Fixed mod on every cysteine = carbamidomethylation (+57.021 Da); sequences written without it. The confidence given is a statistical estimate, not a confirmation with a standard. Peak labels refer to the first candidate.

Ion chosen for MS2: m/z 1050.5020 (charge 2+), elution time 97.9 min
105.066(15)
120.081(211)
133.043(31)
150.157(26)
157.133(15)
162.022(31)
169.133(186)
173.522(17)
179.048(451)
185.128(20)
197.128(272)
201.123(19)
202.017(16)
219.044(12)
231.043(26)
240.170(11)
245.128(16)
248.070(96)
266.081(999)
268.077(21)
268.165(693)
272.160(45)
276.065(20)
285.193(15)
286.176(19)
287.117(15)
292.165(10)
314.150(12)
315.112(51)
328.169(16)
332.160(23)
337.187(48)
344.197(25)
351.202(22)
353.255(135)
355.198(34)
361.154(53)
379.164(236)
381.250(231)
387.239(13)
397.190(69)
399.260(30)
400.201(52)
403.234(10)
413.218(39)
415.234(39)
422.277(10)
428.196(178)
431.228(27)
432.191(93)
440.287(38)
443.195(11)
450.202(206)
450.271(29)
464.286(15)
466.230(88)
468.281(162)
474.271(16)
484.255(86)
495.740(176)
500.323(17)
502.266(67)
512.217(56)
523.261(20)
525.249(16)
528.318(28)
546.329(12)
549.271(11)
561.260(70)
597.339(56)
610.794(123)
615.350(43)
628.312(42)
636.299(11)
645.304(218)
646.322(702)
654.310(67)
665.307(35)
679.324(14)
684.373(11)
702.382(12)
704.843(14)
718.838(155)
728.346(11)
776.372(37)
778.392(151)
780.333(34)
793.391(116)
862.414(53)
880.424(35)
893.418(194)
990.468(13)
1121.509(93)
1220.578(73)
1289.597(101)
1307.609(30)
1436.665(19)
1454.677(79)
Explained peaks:
mz,ion
179.048,y1
266.081,y2
379.164,y3
450.202,y4
549.271,y5
646.322,y6
793.391,y7
880.424,y8
268.165,b3
428.196,b4
525.249,b5
679.324,b7
778.392,b8
893.418,b9
990.468,b10
1121.509,b11
1220.578,b12
1307.609,b13
1454.677,b14
248.070,y2-H2O
361.154,y3-H2O
432.191,y4-H2O
628.312,y6-H2O
862.414,y8-H2O
1289.597,b13-H2O
1436.665,b14-H2O
240.170,a3
400.201,a4
157.133,internal-AL-CO
169.133,internal-PV-CO
185.128,internal-AL
197.128,internal-PV
201.123,internal-LS
245.128,internal-FP
272.160,internal-ALS
314.150,internal-SFP-H2O
315.112,internal-PGC
328.169,internal-PMV
332.160,internal-SFP
344.197,internal-FPV
351.202,internal-PPGV
381.250,internal-PVAL
415.234,internal-FPVA
431.228,internal-VSFP
443.195,internal-VDPM
466.230,internal-PPGVD
468.281,internal-PVALS
120.081,imm(F)
133.043,imm(C(cam))
Sequence: LPGCPPGVDPMVSFPVALSC
Conf.: very high, 99%
Molecular formula: C93H146N22O27S3
Error: +0.2 ppm
Intensity explained: 75%
Precursor neutral mass: 2098.989 Da
Residues the ladder does not order: L1-G3, P6-G7

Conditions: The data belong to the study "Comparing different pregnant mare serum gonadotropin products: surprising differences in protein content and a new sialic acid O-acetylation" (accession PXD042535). Taxonomy: Equus caballus. Experimental condition: material: pregnant mare serum gonadotropin product; product: company C. Enzyme used for proteolysis: trypsin. These spectra were measured on Q Exactive.